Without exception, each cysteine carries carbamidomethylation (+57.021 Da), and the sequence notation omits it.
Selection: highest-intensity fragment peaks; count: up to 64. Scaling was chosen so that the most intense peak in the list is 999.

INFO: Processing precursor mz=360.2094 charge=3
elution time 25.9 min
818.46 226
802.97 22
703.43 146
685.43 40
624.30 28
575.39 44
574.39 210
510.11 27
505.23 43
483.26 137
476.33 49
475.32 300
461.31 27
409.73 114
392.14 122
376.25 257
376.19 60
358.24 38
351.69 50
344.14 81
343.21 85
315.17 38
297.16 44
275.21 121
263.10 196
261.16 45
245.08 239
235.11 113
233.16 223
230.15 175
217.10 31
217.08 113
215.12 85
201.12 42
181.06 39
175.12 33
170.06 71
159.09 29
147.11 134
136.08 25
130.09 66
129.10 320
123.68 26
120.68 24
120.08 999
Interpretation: LFDEVVTKK (very high)
Error: -0.6 ppm | Matched intensity: 86% | Bond coverage: 8 of 8 | Protein: Tubulin polyglutamylase ttll-5 (ttll-5, E9P886) | Protein positions: 587-595 | Observed mass: 1077.606 Da | Stretches of unproven order: none
Fragment matches: 120.08 [F immonium], 129.10 [y_1-H2O+], 130.09 [y_1-NH3+], 147.11 [y_1+], 201.12 [internal VT], 217.08 [internal DE-CO], 230.15 [internal TK], 233.16 [a_2+], 235.11 [internal FD-CO], 245.08 [internal DE], 261.16 [b_2+], 263.10 [internal FD], 275.21 [y_2+], 343.21 [y_6-H2O++], 344.14 [internal DEV], 358.24 [y_3-H2O+], 376.25 [y_3+], 392.14 [internal FDE], 409.73 [y_7++], 475.32 [y_4+], 483.26 [y_8++], 505.23 [b_4+], 574.39 [y_5+], 685.43 [y_6-H2O+], 703.43 [y_6+], 818.46 [y_7+]

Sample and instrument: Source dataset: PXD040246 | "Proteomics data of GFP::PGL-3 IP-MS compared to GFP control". Sample: Caenorhabditis elegans. Experimental condition: material: embryos; treatment: heat stress (26 °C); extract: GFP-Trap immunoprecipitation. The enzyme used for digestion was trypsin. Precursors were fragmented using HCD; instrument: Orbitrap Exploris 480.